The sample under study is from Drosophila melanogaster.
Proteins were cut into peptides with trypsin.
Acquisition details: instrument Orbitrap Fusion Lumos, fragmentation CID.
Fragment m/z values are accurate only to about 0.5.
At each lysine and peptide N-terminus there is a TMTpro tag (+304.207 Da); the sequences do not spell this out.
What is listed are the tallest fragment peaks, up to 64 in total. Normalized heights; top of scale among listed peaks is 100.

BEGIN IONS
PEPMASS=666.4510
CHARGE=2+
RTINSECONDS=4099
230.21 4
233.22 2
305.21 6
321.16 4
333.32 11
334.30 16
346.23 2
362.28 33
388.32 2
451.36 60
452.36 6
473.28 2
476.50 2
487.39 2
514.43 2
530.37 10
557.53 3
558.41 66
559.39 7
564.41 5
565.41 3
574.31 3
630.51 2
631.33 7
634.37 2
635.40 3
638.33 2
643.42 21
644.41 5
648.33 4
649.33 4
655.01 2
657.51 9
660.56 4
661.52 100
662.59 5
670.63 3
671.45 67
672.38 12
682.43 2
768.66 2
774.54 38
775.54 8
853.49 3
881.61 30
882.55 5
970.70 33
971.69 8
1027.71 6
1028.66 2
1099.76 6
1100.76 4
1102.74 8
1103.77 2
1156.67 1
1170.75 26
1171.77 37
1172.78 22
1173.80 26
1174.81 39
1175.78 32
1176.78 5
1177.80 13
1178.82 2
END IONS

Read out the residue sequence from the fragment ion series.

Precursor m/z 666.4510 at 2+ works out to 1330.887 Da neutral mass.

y fragments, read from the C-terminus, starting with one water and one proton (19.018):
y1 451.36: +432.34 = K(+304.21)
y2 564.41: +113.05 = L/I
y3 661.52: +97.11 = P
y4 774.54: +113.02 = L/I
y6 970.70: +196.16 = a gap consistent with P + V
Last y ion to whole peptide (MH+): 361.19 = G with the terminal +304.21

b ions read from the N-terminal end; the starting point is a proton (1.007):
b1 362.28: +361.27 = G with the terminal +304.21
b3 558.41: +196.13 = a gap consistent with P + V
b4 671.45: +113.04 = L/I
b5 768.66: +97.21 = P
b6 881.61: +112.95 = L/I
Gap from the last b ion to MH+ - H2O: 432.27 = K(+304.21)

That gives G{196.13}LPLK; these steps do not settle the rest. L stands for leucine or isoleucine, which have the same mass.

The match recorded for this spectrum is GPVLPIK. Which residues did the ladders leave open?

PV weighs 196.121, for the gap of 196.13.
Total: 1330.883 Da calculated, 1330.887 Da from the precursor.

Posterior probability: 95%
Matched peaks:
a1 334.30
b1 362.28
y1 451.36
y1 isotope 452.36
a3 530.37
b3 558.41
b3 isotope 559.39
y2 564.41
y3-H2O or a4 643.42
precursor-H2O++ 657.51
y3 661.52
y3 isotope 662.59
b4 671.45
b4 isotope 672.38
b5 768.66
y4 774.54
y4 isotope 775.54
b6 881.61
b6 isotope 882.55
y6 970.70
y6 isotope 971.69